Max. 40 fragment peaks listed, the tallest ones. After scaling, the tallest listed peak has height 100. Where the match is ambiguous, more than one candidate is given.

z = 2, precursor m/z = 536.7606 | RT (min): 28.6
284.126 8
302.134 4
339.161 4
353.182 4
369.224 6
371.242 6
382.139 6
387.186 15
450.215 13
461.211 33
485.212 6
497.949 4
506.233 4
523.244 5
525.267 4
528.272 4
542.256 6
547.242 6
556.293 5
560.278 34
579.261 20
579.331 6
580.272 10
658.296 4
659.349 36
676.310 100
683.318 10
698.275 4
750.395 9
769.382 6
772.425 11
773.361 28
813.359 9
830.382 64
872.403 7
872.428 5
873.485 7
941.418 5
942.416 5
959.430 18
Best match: LEGPPESMGR (very strong, 99%)
Calculated mass: 1071.5019 Da
Cleavages seen: 6 of 9
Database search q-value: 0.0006
Protein: Rab GDP dissociation inhibitor alpha (GDI1, P31150)
Organism: Homo sapiens
Cleavage: one end was not made by the enzyme
Interpreted peaks:
284.126	internal-EGP
387.186	y7(2+)
450.215	y4
579.261	y5
658.296	y6-H2O
676.310	y6
773.361	y7
813.359	y8-NH3
830.382	y8
941.418	y9-H2O
942.416	y9-H2O+i
959.430	y9

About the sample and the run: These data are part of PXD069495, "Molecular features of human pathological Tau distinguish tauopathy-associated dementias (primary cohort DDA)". Derived from Homo sapiens. The sample: material: cerebral cortex; clinical group: Alzheimer disease; extract: sarkosyl-insoluble fraction. Peptides were generated by digestion with trypsin. Acquired on timsTOF Pro.